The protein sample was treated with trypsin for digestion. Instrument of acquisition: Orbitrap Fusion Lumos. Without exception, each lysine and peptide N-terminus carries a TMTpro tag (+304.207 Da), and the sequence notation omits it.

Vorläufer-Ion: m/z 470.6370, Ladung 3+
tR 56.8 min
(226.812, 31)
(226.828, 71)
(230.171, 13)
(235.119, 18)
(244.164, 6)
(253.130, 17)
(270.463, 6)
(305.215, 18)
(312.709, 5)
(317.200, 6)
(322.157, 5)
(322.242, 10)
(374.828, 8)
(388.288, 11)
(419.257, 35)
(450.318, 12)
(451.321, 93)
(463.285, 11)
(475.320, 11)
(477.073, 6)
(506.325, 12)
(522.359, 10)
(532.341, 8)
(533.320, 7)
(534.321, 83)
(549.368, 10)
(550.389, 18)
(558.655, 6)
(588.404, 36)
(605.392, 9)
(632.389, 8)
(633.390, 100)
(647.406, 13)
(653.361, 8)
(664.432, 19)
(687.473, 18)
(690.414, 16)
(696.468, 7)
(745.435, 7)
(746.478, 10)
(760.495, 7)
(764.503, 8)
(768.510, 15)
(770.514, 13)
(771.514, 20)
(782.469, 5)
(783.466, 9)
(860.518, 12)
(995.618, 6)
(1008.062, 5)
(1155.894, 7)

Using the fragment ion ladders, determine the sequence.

The precursor, m/z 470.6370 with charge state 3+, has neutral mass 1408.889 Da.

y series, read from the C-terminus, starting from water plus a proton (19.018):
y1 451.321: +432.303 = K(+304.21)
y2 550.389: +99.068 = V
y3 664.432: +114.043 = N
Taking the last y ion from MH+ leaves 745.46 = an open gap

b series | from N-terminus | start H+ (1.007):
b2 463.285: +462.278 = a gap that fits A + S, or G + T, after taking off the terminal +304.21 (order open)
b3 534.321: +71.036 = A
b4 633.390: +99.069 = V
b5 746.478: +113.088 = L/I
b6 860.518: +114.040 = N
From the last b ion to the whole peptide (MH+ - H2O): 531.37 = a gap that fits K(+304.21) + V (order open)

Result: <462.278>AVLNVK, incomplete where a mass is shown. Leu and Ile weigh the same, so both are written L.

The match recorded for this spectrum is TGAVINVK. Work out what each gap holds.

462.278 Da is [+304.2071]-TG, whose residues add up to 462.276.
Whole peptide: calculated 1408.890 Da, measured 1408.889.

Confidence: confident
Fragment annotation:
cleaved tag	305.22
y1	451.32
b2	463.29
a3	506.33
b3	534.32
y2	550.39
a4	605.39
b4	633.39
y3-NH3	647.41
y3	664.43
b5	746.48
y4-NH3	760.50
b6	860.52